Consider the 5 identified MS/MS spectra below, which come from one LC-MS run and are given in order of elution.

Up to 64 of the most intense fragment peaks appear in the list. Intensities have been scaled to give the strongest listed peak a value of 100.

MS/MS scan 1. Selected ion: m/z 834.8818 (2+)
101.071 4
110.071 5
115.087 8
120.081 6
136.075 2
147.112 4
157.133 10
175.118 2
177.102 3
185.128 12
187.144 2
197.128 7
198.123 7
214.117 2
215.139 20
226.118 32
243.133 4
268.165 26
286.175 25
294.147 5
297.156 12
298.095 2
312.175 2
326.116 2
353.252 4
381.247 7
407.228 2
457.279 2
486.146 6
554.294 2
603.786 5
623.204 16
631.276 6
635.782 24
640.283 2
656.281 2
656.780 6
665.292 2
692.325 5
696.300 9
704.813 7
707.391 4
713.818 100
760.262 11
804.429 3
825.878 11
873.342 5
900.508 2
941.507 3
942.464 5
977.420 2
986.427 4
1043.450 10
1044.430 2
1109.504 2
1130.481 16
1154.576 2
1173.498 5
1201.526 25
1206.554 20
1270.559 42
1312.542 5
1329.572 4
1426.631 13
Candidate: ELPQASGLLHHC(+57.02)C(+57.02)F (confidence 99%)
Fragment annotation:
- 101.07: immonium Q
- 110.07: immonium H
- 120.08: immonium F
- 198.12: int(PQ-CO)
- 215.14: a2
- 226.12: int(PQ)
- 243.13: b2
- 297.16: int(PQA)
- 298.10: int(HC(+57.02))
- 326.12: y2
- 486.15: y3
- 554.29: int(PQASGL)
- 623.20: y4
- 656.28: y11-H2O²⁺
- 656.78: y11-NH3²⁺
- 665.29: y11²⁺
- 704.81: y12-H2O²⁺
- 713.82: y12²⁺
- 760.26: y5
- 825.88: prec-H2O²⁺
- 873.34: y6
- 986.43: y7
- 1043.45: y8
- 1130.48: y9
- 1201.53: y10
- 1312.54: y11-NH3
- 1329.57: y11
- 1426.63: y12

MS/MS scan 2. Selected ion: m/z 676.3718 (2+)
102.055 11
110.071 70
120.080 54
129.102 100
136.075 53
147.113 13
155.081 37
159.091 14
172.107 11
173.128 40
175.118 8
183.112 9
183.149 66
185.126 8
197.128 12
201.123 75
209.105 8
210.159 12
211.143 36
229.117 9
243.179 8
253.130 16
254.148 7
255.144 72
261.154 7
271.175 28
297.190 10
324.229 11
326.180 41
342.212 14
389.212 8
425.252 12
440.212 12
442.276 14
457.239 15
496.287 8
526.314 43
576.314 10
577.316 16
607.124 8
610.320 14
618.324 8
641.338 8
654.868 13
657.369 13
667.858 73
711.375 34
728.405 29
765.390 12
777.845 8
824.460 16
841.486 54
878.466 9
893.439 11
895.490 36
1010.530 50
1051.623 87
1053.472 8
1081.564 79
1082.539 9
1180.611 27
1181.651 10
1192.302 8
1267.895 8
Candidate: (+43.01)-KVADALTNAVAHV (confidence 99%)
Fragment annotation:
- 110.07: immonium H
- 172.11: b1
- 243.18: a2
- 254.15: b2-NH3
- 255.14: y2
- 271.18: b2
- 326.18: y3
- 342.21: b3
- 425.25: y4
- 440.21: b4-NH3
- 457.24: b4
- 496.29: y5
- 610.32: y6
- 667.86: prec-NH3²⁺
- 711.38: y7
- 824.46: y8
- 878.47: y9-NH3
- 895.49: y9
- 1010.53: y10
- 1081.56: y11

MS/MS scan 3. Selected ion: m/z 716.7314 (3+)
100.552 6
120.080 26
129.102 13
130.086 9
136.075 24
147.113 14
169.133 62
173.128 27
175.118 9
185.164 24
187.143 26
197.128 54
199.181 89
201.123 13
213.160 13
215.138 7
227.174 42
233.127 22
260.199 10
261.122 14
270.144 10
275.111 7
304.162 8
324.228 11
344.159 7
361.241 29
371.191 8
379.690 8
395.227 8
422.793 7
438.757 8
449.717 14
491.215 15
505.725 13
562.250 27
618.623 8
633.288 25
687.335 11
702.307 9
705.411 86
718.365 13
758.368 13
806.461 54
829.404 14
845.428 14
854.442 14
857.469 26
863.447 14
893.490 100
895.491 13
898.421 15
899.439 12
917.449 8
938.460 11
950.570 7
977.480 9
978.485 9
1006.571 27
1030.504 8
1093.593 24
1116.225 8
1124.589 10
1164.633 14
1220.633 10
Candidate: LLPVPYTEAASLSTGSTVTIK (confidence 99%)
Fragment annotation:
- 129.10: y1-H2O
- 130.09: y1-NH3
- 136.08: immonium Y
- 147.11: y1
- 169.13: int(PV-CO)
- 173.13: int(SL-CO)
- 187.14: int(TI-CO)
- 197.13: int(PV)
- 199.18: a2
- 201.12: int(SL)
- 215.14: int(TI)
- 227.17: b2
- 233.13: int(PY-CO)
- 260.20: y2
- 261.12: int(PY)
- 324.23: b3
- 361.24: y3
- 395.23: y8-NH3²⁺
- 491.22: int(PYTE)
- 562.25: int(PYTEA)
- 633.29: int(PYTEAA)
- 687.34: int(PVPYTE)
- 705.41: y7
- 806.46: y8
- 854.44: y17-H2O²⁺
- 863.45: y17²⁺
- 893.49: y9
- 895.49: b8-H2O
- 1006.57: y10
- 1093.59: y11
- 1124.59: b11-H2O
- 1164.63: y12

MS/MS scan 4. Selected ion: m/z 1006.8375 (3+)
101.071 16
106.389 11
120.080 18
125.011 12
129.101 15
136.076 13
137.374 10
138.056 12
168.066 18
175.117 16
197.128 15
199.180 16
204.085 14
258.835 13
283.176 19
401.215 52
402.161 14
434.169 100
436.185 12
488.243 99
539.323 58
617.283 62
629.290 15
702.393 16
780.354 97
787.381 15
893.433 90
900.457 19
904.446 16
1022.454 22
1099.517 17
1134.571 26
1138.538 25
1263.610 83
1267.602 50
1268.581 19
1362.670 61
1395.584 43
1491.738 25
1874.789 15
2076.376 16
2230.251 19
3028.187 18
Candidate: ILDDATSALDANSQLQVEQLLYESPER (confidence 90%)
Fragment annotation:
- 101.07: immonium Q
- 136.08: immonium Y
- 175.12: y1
- 199.18: a2
- 401.22: y3
- 488.24: y4
- 617.28: y5
- 780.35: y6
- 787.38: b8
- 893.43: y7
- 900.46: b9
- 1134.57: y9
- 1263.61: y10
- 1362.67: y11

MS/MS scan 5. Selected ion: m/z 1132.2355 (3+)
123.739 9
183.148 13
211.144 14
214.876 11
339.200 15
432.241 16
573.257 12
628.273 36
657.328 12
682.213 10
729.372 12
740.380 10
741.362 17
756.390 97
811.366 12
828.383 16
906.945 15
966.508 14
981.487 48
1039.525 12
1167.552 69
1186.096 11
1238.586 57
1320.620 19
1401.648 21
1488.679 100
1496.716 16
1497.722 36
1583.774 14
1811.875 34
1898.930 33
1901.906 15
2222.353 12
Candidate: LKDANDVPIQC(+57.02)EISPLISYAGEGLESYVADK (confidence 90%)
Fragment annotation:
- 183.15: int(PI-CO)
- 211.14: int(PI)
- 339.20: b3-H2O
- 432.24: y4
- 628.27: int(PIQC(+57.02)E)
- 657.33: b6
- 741.36: int(PIQC(+57.02)EI)
- 756.39: b7
- 966.51: b9
- 981.49: y9
- 1167.55: y11
- 1238.59: y12
- 1401.65: y13
- 1488.68: y14
- 1496.72: b13
- 1583.77: b14
- 1811.88: y17
- 1898.93: y18

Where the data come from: Species of origin: Homo sapiens. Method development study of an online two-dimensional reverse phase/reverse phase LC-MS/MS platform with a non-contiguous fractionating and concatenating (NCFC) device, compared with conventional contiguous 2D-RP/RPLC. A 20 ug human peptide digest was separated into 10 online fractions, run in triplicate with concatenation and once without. Experimental condition: fraction: 07. Precursor fragmentation: HCD.